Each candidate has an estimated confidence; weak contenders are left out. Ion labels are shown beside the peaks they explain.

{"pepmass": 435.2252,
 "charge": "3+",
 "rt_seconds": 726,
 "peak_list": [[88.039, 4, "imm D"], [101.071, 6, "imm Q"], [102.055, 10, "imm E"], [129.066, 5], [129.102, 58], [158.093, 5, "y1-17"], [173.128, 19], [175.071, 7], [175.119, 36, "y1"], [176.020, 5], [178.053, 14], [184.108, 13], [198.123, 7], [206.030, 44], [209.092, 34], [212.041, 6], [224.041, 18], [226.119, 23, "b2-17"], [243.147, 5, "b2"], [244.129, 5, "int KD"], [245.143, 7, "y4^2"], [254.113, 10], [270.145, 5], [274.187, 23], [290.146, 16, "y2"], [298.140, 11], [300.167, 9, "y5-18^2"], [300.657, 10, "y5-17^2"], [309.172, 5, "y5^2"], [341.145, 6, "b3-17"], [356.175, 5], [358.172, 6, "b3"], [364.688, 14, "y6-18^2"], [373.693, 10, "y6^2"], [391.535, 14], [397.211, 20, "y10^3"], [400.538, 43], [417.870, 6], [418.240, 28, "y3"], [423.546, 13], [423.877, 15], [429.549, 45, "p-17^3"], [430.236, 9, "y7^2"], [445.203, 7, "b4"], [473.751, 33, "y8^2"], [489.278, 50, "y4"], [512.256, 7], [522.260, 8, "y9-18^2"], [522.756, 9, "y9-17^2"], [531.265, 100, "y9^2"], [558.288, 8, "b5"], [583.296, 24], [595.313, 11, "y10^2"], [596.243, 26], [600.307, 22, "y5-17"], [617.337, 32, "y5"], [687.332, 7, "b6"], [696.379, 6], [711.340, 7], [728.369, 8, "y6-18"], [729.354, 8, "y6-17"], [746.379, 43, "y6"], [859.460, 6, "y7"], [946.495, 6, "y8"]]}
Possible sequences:
- NKDSIEQAKDR, probability 0.99
PTMs: none
Precursor mass error: +0.7 ppm
Cleavages seen: 10 of 10
From protein: Chromosome condensation protein dpy-27 (dpy-27, P48996)
Location: 914-924
Species: Caenorhabditis elegans

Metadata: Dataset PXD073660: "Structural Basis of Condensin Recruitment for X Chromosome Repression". Organism of origin: Caenorhabditis elegans. Sample conditions: treatment: BS3 cross-linking; dose: 0.5 mM BS3; extract: in-gel trypsin digest of cross-linked bands. Protease for the digest: trypsin. Instrument used: Orbitrap Ascend.